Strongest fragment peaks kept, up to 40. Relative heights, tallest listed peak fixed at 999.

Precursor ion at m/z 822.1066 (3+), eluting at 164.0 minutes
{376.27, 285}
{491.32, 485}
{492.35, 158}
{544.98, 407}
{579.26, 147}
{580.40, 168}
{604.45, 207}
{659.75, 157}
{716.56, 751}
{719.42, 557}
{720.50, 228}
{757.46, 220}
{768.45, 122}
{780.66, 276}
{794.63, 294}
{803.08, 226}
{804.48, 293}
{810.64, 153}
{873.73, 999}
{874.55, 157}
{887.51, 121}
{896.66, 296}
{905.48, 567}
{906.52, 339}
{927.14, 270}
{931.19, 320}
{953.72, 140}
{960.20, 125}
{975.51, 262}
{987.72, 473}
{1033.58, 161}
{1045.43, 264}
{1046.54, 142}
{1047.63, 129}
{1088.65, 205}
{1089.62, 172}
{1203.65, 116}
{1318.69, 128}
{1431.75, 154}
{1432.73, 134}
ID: [TMT6plex]-VSVLESMIDDLQWDIDK[TMT6plex]
Match confidence: very high, 99%
Modifications: a TMT 6/10/11-plex tag on the N-terminus and a TMT 6/10/11-plex tag on K17 | Precursor error: +0.3 ppm | Share of listed intensity explained: 75% | Backbone bonds with an ion: 10 of 16 | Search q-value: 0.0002 | Protein match: E3 ubiquitin-protein ligase BRE1A (RNF20, Q5VTR2) | Measured neutral mass: 2463.298 Da | Residues the ladder does not order: V1-E5, S6-I8
What each peak is: b13^2+ 873.73 | b11^2+ 716.56 | y5 905.48 | y4 719.42 | y2 491.32 | b15^2+ 987.72 | b8^2+ 544.98 | y5 isotope 906.52 | b14^2+ 931.19 | y1 376.27 | b12^2+ 780.66 | b16^2+ 1045.43 | b7 or y14^2+ 975.51 | y4 isotope 720.50 | b5 757.46 | y3 604.45 | b8 1088.65 | b8 isotope 1089.62 | y6 1033.58 | y2 isotope 492.35 | b10^2+ 659.75 | b11 1431.75 | b11 isotope 1432.73 | b10 1318.69 | y5-H2O 887.51 | b9 1203.65

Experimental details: Sample from Homo sapiens. Conditions of this sample: fraction: 17. Enzyme: trypsin. Tandem mass spectra were obtained on Orbitrap Fusion Lumos by means of CID fragmentation. Fragment tolerance: 0.5 m/z.